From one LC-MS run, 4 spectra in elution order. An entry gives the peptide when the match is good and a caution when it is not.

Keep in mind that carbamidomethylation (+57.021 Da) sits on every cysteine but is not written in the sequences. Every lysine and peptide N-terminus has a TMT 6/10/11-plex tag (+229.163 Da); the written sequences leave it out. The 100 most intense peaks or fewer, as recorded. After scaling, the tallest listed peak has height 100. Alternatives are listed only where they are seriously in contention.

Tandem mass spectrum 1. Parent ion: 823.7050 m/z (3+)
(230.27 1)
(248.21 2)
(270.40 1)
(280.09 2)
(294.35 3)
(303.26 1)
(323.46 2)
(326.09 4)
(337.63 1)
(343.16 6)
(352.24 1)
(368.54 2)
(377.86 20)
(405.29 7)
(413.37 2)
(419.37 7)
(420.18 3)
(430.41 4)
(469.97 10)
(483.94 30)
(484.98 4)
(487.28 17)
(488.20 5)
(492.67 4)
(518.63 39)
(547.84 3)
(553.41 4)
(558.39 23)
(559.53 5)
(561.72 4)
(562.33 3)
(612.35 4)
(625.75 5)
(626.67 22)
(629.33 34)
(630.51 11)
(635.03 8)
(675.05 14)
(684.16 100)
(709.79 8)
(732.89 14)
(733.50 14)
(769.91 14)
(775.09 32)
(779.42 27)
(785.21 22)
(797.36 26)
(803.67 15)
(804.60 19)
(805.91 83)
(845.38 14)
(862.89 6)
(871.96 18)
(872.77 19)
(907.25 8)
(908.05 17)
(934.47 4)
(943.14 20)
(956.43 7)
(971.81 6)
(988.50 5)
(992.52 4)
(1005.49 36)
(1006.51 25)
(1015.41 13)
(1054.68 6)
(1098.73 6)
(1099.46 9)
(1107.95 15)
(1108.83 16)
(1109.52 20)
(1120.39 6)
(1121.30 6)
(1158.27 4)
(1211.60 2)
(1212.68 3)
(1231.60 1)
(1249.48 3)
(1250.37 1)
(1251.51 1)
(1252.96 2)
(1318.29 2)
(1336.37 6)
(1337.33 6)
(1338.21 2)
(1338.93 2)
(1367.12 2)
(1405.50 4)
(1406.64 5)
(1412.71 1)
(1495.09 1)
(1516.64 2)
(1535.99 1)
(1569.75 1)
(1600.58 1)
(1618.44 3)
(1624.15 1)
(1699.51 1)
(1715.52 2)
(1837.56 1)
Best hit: KSYES(+79.97)SEDCSEAAGSPAR
ID confidence: 70%
Close rivals: KSYESS(+79.97)EDCSEAAGSPAR (25%)
These differ only in where the modification sits.
Source protein: RNA demethylase ALKBH5 (ALKBH5, Q6P6C2)
Assignments (first sequence): 684.16 b8-H3PO4++ | 518.63 b5-H3PO4++ | 1005.49 y10 | 629.33 y7 | 483.94 b4++ | 1006.51 y10 13C | 558.39 y6 | 626.67 b7-H3PO4++ | 943.14 b13-H3PO4++ | 871.96 b11-H3PO4++ | 487.28 y5 | 845.38 y9 | 732.89 b8++ | 1015.41 b15-H3PO4++ | 630.51 y7 13C | 1099.46 b17-H3PO4++ | 907.25 b12-H3PO4++ | 956.43 b12++ | 419.37 b3++ | 1120.39 y11 | 971.81 b14-H3PO4++ | 343.16 y3 | 1121.30 y11 13C | 488.20 y5 13C | 988.50 y10-NH3 | 1406.64 y14-H3PO4 13C | 1405.50 y14-H3PO4 | 561.72 b6-H3PO4++ | 612.35 y7-NH3 | 430.41 y4 | 294.35 b1++ | 1249.48 y12 | 1250.37 y12 13C

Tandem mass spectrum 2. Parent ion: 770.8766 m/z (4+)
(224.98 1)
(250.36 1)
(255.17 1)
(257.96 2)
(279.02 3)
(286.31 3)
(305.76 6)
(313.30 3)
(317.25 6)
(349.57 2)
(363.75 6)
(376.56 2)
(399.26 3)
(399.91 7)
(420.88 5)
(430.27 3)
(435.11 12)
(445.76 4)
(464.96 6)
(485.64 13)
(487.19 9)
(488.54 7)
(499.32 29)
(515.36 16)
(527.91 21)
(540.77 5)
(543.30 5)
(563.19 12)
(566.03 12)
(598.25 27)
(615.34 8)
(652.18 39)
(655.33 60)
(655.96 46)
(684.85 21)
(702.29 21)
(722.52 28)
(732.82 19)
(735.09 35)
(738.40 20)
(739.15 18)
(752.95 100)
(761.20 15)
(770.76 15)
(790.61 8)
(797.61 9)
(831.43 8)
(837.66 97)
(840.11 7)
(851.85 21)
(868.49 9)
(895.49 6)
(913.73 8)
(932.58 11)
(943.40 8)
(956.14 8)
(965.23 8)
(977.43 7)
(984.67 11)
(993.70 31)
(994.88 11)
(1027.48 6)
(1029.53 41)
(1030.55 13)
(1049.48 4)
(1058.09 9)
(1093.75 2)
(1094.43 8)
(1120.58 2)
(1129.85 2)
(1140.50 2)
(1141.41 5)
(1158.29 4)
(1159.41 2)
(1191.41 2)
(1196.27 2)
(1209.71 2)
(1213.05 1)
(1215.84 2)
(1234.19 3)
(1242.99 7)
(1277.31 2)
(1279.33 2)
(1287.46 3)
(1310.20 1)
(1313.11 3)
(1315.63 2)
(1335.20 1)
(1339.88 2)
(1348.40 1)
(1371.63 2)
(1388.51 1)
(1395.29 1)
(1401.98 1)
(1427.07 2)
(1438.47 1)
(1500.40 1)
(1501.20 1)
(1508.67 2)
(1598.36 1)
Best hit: LRGAVAAEGAS(+79.97)DTEREEPTESQGLAAR
ID confidence: 95%
Chemical formula: C120[13C]4H208N38[15N]O50P
Matched intensity: 59%
Cleavages seen: 18 of 26
Source protein: PHD and RING finger domain-containing protein 1 (PHRF1, Q9P1Y6)
Assignments: 837.66 y15++ | 655.33 b12-H3PO4++ | 1029.53 y10 | 652.18 b17-H3PO4+++ | 993.70 y19-H3PO4++ | 499.32 b2 | 722.52 y13++ | 598.25 y6-NH3 or b11-H3PO4++ | 527.91 b9++ | 684.85 b17+++ | 702.29 y7 | 851.85 b23-H3PO4+++ | 738.40 y20+++ | 515.36 y10++ | 761.20 b20-H3PO4+++ | 1030.55 y10 13C | 563.19 b10++ | 566.03 b15-H3PO4+++ | 435.11 b7++ | 932.58 y9 | 868.49 b7 | 797.61 b6 | 487.19 y5 | 1058.09 y20-H3PO4++ | 831.43 y8 | 615.34 y6 | 965.23 y18-H3PO4++ | 977.43 b17-H3PO4++ | 317.25 y3 | 363.75 b5++ | 1287.46 y12 | 399.26 b6++ | 430.27 y4 | 1277.31 b23-H3PO4++ | 1093.75 y21-H3PO4++ | 1508.67 b13

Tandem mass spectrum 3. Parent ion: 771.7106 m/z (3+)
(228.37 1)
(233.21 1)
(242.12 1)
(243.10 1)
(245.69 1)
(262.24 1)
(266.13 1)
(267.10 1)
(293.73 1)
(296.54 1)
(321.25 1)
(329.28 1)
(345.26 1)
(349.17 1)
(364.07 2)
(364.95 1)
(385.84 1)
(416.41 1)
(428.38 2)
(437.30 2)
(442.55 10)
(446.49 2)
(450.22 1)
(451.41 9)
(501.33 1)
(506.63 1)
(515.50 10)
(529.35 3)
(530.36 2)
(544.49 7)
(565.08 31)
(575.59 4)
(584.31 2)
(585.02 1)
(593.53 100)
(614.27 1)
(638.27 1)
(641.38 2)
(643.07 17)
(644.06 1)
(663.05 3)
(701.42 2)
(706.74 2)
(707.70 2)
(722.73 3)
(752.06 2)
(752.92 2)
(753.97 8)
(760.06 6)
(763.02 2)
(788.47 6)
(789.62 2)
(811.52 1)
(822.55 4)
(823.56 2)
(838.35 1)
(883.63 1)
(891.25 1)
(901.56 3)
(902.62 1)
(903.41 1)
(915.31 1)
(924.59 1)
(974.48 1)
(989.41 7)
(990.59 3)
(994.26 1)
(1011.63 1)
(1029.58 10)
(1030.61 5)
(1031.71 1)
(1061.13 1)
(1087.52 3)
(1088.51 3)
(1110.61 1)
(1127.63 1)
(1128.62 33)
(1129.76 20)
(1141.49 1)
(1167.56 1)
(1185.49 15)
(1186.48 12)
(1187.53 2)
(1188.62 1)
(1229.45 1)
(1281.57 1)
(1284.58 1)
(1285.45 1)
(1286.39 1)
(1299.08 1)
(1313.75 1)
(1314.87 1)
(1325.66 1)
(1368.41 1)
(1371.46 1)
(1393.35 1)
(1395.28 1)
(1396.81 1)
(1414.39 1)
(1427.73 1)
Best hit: DALGDSLQVPVS(+79.97)PSSTTSSR
ID confidence: 65%
Close rivals: DALGDSLQVPVSPS(+79.97)STTSSR (10%); DALGDSLQVPVSPSSTTSS(+79.97)R (5%); DALGDSLQVPVSPSSTTS(+79.97)SR (5%)
These differ only in where the modification sits.
Source protein: PALM2-AKAP2 fusion protein (PALM2AKAP2, Q9Y2D5)
Assignments (first sequence): 593.53 y11++ | 1128.62 b9 | 565.08 b9++ | 1129.76 b9 13C | 643.07 y12++ | 1185.49 y11 | 1186.48 y11 13C | 515.50 b8++ | 1029.58 b8 | 451.41 b7++ | 544.49 y11-H3PO4++ | 989.41 y9 | 788.47 b6 | 1030.61 b8 13C | 822.55 y8 | 663.05 b11++ | 901.56 b7 | 1087.52 y11-H3PO4 | 529.35 b3 | 584.31 y11-H2O++ | 701.42 b5 | 706.74 y13++ | 789.62 b6 13C | 823.56 y8 13C | 902.62 b7 13C

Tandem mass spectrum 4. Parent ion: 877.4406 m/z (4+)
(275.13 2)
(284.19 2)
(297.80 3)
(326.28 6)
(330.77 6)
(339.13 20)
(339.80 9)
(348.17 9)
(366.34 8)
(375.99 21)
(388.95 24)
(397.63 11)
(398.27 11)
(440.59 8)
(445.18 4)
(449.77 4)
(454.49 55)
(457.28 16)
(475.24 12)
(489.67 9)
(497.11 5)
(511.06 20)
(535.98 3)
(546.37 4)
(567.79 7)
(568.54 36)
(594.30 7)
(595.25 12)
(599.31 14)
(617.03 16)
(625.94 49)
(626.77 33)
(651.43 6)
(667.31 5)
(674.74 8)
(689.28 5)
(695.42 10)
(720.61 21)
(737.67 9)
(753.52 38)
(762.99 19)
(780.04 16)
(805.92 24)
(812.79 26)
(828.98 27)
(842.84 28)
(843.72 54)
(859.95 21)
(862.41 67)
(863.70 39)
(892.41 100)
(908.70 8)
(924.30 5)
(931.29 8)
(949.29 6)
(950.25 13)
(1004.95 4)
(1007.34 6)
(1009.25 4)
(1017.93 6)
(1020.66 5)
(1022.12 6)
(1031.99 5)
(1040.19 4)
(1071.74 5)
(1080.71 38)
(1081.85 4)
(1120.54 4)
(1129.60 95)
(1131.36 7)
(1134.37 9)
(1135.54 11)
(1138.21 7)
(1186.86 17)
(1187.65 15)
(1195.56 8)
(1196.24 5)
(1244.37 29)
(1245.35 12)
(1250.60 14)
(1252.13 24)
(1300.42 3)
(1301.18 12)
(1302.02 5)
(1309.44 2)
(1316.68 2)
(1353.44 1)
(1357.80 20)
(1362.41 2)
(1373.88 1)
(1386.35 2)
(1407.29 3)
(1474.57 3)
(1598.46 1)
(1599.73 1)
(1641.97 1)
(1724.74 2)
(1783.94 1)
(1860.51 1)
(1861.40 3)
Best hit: INHTVILDDPFDDPPDLLIPDRS(+79.97)PEPTR
ID confidence: 98%
Chemical formula: C150[13C]4H242N38[15N]O52P
Matched intensity: 40%
Cleavages seen: 16 of 27
Source protein: Peptidyl-prolyl cis-trans isomerase-like 4 (PPIL4, Q8WUA2)
Assignments: 892.41 y15++ | 454.49 b6++ | 843.72 y14++ | 625.94 b9++ | 1080.71 y18++ | 568.54 b8++ | 1244.37 y21++ | 805.92 b12++ | 511.06 b7++ | 1186.86 y20++ | 457.28 b2 | 599.31 y5 | 1250.60 b9 | 595.25 y15+++ | 397.63 b5++ | 1135.54 b8 | 695.42 b4 | 1134.37 y9 | 348.17 b4++ | 737.67 y12++ | 674.74 b10++ | 594.30 b3 | 567.79 y9++ | 1007.34 y17++ | 1020.66 b7 | 297.80 b3++

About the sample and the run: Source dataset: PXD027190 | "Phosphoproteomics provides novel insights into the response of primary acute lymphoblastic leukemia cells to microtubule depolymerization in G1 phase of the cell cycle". The biological source of the sample is Homo sapiens. Peptides were generated by digestion with trypsin. Measured on Orbitrap Fusion Lumos. Low-resolution MS/MS; allow 0.5 m/z on fragment masses.